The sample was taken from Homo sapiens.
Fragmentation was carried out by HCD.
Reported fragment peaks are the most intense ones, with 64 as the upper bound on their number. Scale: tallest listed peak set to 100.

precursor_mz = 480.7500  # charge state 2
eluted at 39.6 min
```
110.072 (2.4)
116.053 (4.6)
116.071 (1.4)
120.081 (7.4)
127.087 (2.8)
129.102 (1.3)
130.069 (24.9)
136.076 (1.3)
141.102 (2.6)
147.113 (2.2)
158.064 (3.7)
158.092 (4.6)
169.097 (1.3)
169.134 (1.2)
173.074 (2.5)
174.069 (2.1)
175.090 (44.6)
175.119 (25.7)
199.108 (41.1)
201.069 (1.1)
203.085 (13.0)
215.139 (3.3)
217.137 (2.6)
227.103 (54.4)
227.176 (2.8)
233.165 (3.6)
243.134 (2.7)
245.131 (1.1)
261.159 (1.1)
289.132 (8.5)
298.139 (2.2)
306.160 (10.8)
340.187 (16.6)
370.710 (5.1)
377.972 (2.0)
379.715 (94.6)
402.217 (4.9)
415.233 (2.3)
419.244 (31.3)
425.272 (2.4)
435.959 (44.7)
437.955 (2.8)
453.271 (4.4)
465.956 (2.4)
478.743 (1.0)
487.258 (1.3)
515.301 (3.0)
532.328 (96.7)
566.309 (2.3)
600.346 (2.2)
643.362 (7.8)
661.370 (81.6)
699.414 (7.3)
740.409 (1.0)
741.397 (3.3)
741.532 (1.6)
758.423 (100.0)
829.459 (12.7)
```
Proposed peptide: MAPEILMR
Confidence: probable
Modifications: none
Calculated mass: 959.4932 Da
Error: -8.1 ppm
Explained intensity: 84%
Protein: Ribosomal protein S6 kinase beta-1 (RPS6KB1, P23443)
Species: Homo sapiens
Stretches of unproven order: none
Annotated peaks:
```
110.072 (2.4) [unknown]
116.053 (4.6) [unknown]
116.071 (1.4) [unknown]
120.081 (7.4) [unknown]
127.087 (2.8) [unknown]
129.102 (1.3) [unknown]
130.069 (24.9) [unknown]
136.076 (1.3) [unknown]
141.102 (2.6) [internal-AP-CO]
147.113 (2.2) [unknown]
158.064 (3.7) [unknown]
158.092 (4.6) [y(1)-NH3+]
169.097 (1.3) [internal-AP]
169.134 (1.2) [unknown]
173.074 (2.5) [unknown]
174.069 (2.1) [unknown]
175.090 (44.6) [a(2)+]
175.119 (25.7) [y(1)+]
199.108 (41.1) [internal-PE-CO]
201.069 (1.1) [unknown]
203.085 (13.0) [b(2)+]
215.139 (3.3) [internal-EI-CO]
217.137 (2.6) [internal-LM-CO]
227.103 (54.4) [internal-PE]
227.176 (2.8) [internal-IL]
233.165 (3.6) [unknown]
243.134 (2.7) [internal-EI]
245.131 (1.1) [internal-LM]
261.159 (1.1) [unknown]
289.132 (8.5) [y(2)-NH3+]
298.139 (2.2) [internal-APE]
306.160 (10.8) [y(2)+]
340.187 (16.6) [internal-PEI]
370.710 (5.1) [y(6)-H2O++]
377.972 (2.0) [unknown]
379.715 (94.6) [y(6)++]
402.217 (4.9) [y(3)-NH3+]
415.233 (2.3) [y(7)++]
419.244 (31.3) [y(3)+]
425.272 (2.4) [unknown]
435.959 (44.7) [unknown]
437.955 (2.8) [unknown]
453.271 (4.4) [internal-PEIL]
465.956 (2.4) [unknown]
478.743 (1.0) [unknown]
487.258 (1.3) [internal-EILM]
515.301 (3.0) [y(4)-NH3+]
532.328 (96.7) [y(4)+]
566.309 (2.3) [unknown]
600.346 (2.2) [unknown]
643.362 (7.8) [y(5)-H2O+]
661.370 (81.6) [y(5)+]
699.414 (7.3) [unknown]
740.409 (1.0) [y(6)-H2O+]
741.397 (3.3) [y(6)-NH3+]
741.532 (1.6) [unknown]
758.423 (100.0) [y(6)+]
829.459 (12.7) [y(7)+]
```